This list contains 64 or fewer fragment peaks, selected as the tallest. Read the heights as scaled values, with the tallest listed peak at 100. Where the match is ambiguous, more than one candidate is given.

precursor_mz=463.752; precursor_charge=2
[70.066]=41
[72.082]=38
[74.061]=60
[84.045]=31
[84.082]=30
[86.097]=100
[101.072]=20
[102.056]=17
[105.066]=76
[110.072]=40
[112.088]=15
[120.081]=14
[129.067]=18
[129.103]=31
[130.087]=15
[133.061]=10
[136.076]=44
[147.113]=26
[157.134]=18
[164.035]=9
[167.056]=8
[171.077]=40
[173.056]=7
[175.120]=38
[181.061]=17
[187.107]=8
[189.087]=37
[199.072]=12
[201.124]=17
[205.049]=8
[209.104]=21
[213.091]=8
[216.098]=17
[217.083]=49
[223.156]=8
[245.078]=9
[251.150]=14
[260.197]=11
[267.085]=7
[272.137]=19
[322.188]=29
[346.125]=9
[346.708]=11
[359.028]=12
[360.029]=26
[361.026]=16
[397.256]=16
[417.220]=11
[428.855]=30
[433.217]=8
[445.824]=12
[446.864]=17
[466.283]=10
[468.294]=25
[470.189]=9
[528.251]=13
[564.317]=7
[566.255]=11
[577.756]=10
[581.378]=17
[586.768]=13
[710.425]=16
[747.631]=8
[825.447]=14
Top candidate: TDEIAHLK
P(correct): 0.99
Calculated mass: 925.4869 Da | Matched intensity: 44% | Backbone bonds with an ion: 7 of 7 | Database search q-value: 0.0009 | Neutral mass: 925.489 Da
Peak labels: 74.06 = a(1) | 84.05 = immonium E-H2O | 84.08 = immonium K-NH3 | 86.10 = immonium L/I | 102.06 = immonium E | 110.07 = immonium H | 129.10 = y(1)-H2O | 130.09 = y(1)-NH3 | 147.11 = y(1) | 189.09 = a(2) | 199.07 = b(2)-H2O | 217.08 = b(2) | 260.20 = y(2) | 322.19 = internal IAH | 346.13 = b(3) | 346.71 = y(6)-H2O^2 | 397.26 = y(3) | 468.29 = y(4) | 581.38 = y(5) | 710.43 = y(6) | 825.45 = y(7)

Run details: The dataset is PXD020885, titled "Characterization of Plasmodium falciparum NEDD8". The sample derives from Saccharomyces cerevisiae. Peptides were produced with trypsin as the protease. The instrument in this experiment was Q Exactive HF; ions were fragmented by HCD.